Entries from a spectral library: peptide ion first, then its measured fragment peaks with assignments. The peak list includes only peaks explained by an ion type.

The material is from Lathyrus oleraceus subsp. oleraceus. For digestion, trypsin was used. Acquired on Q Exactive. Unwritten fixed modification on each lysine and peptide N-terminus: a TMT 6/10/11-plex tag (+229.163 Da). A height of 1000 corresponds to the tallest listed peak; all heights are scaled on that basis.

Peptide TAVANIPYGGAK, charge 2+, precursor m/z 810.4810
	136.076/13 <Y immonium>
	143.118/15 <internal AV-28>
	171.113/26 <internal AV>
	186.087/27 <internal AN>
	230.170/626 <tag ion>
	285.155/32 <internal VAN>
	303.223/90 <a1>
	331.218/305 <b1>
	374.260/147 <a2>
	376.275/230 <y1>
	384.244/28 <b2-18>
	402.255/559 <b2>
	446.204/28 <internal PYGGA>
	447.313/67 <y2>
	473.328/107 <a3>
	501.323/476 <b3>
	504.334/117 <y3>
	544.365/33 <a4>
	561.356/265 <y4>
	572.360/433 <b4>
	658.408/104 <a5>
	686.403/927 <b5>
	724.421/77 <y5>
	771.493/111 <a6>
	799.487/129 <b6>
	821.472/1000 <y6>
	934.562/74 <y7>
Match probability: 99%

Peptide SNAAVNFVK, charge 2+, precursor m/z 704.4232
	120.081/65 <F immonium>
	230.170/1000 <tag ion>
	285.156/38 <internal AVN>
	289.207/105 <a1>
	317.203/163 <b1>
	359.249/37 <y1-17>
	361.187/39 <internal VNF>
	376.275/449 <y1>
	403.250/65 <a2>
	413.235/47 <b2-18>
	431.245/196 <b2>
	474.288/247 <a3>
	475.344/135 <y2>
	502.282/418 <b3>
	545.324/137 <a4>
	573.319/655 <b4>
	622.412/200 <y3>
	644.393/45 <a5>
	672.388/328 <b5>
	736.457/248 <y4>
	786.430/435 <b6>
	835.525/80 <y5>
	905.505/98 <a7>
	933.502/201 <b7>
Match probability: 99%

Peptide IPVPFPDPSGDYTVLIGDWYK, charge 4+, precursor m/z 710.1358
	120.081/49 <F immonium>
	136.076/136 <Y immonium>
	157.097/18 <internal PS-28>
	159.092/258 <W immonium>
	167.081/17 <internal PS-18>
	169.134/20 <internal PV-28>
	173.128/21 <internal TV-28>
	185.092/67 <internal PS>
	197.129/54 <internal PV>
	201.123/28 <internal TV>
	213.087/114 <internal PD>
	217.134/109 <internal PF-28>
	230.170/437 <tag ion>
	242.113/27 <internal PSG>
	245.128/60 <internal PF>
	294.181/27 <internal PVP>
	315.259/156 <a1>
	343.254/555 <b1>
	357.140/250 <internal DPSG>
	376.276/395 <y1>
	440.307/174 <b2>
	454.194/22 <internal PDPSG>
	457.207/47 <internal PFPD>
	511.380/144 <a3>
	520.204/59 <internal PSGDY>
	539.339/456 <y2>
	539.376/1000 <b3>
	569.220/67 <internal PDPSGD>
	621.252/42 <internal PSGDYT>
	725.418/172 <y3>
	755.500/155 <a5>
	783.496/335 <b5>
	840.447/89 <y4>
	897.465/211 <y5>
	995.579/93 <b7>
	1010.552/36 <y6>
Match probability: 99%

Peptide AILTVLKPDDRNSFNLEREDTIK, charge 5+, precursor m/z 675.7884
	112.087/34 <R-17 immonium>
	120.081/55 <F immonium>
	230.170/971 <tag ion>
	273.212/95 <a1>
	301.207/242 <b1>
	328.113/22 <internal PDD>
	349.150/27 <internal NSF>
	376.275/586 <y1>
	386.296/74 <a2>
	387.162/164 <internal DDR>
	414.291/258 <b2>
	471.350/28 <y2-18>
	489.360/147 <y2>
	527.375/183 <b3>
	590.407/291 <y3>
	610.412/79 <b4-18>
	628.423/197 <b4>
	671.467/26 <internal TVLK>
	683.431/25 <internal LKPD>
	709.481/43 <b5-18>
	727.493/123 <b5>
	834.473/78 <y5>
	840.576/83 <b6>
	973.552/26 <y6-17>
	990.578/116 <y6>
	1197.832/336 <b7>
	1232.704/37 <y8>
	1409.918/550 <b9>
	1524.935/166 <b10>
	1562.837/31 <y11-18>
	1580.848/1000 <y11>
	1681.042/108 <b11>
	3374.918/69 <p>
Match probability: 99%

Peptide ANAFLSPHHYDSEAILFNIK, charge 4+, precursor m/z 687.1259
	110.072/336 <H immonium>
	120.081/653 <F immonium>
	136.076/105 <Y immonium>
	230.170/600 <tag ion>
	376.275/1000 <y1>
	486.290/248 <b3>
	489.360/266 <y2>
	586.375/219 <y3-17>
	603.404/320 <y3>
	633.357/506 <b4>
	746.443/362 <b5>
	750.470/194 <y4>
	776.384/359 <b12-18(2+)>
	833.472/462 <b6>
	885.425/343 <b14(2+)>
	1067.581/346 <b8>
	1176.645/549 <a9>
	1204.642/462 <b9>
	1698.811/636 <b13>
Match probability: 99%